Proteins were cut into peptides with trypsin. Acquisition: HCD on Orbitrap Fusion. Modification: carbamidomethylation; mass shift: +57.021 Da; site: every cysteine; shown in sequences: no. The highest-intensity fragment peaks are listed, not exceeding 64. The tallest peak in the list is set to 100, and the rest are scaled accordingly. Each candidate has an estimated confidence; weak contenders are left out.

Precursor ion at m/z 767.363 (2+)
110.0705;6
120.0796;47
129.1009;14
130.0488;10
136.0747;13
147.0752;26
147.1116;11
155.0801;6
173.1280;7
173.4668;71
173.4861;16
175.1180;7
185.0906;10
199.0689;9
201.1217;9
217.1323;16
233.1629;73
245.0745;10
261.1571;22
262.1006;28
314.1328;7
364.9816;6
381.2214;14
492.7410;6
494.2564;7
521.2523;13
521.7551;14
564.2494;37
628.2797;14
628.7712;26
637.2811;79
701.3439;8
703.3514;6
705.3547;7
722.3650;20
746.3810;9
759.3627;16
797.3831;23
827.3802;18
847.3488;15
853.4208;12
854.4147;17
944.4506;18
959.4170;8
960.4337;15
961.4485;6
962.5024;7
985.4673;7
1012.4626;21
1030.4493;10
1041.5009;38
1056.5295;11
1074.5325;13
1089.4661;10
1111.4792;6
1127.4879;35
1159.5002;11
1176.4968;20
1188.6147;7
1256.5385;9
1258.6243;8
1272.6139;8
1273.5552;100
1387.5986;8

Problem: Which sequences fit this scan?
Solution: FLPSELREDGQDQ (99%)

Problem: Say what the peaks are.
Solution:
120.0796	F immonium
130.0488	y1-NH3
147.0752	y1
185.0906	internal PS
233.1629	a2
245.0745	y2-NH3
261.1571	b2
262.1006	y2
314.1328	internal PSE
628.2797	y11-H2O++
628.7712	y11-NH3++
637.2811	y11++
847.3488	y7
960.4337	y8
1089.4661	y9
1176.4968	y10
1256.5385	y11-NH3
1272.6139	b11
1273.5552	y11

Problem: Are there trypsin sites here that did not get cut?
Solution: 1, located after R7.

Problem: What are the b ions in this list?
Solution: b2 and b11.

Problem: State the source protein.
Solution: Talin-1 isoform X1 (ROHU_010429, A0A498LW71), residues 2479 to 2491 (not unique: other genes encoding it, 1).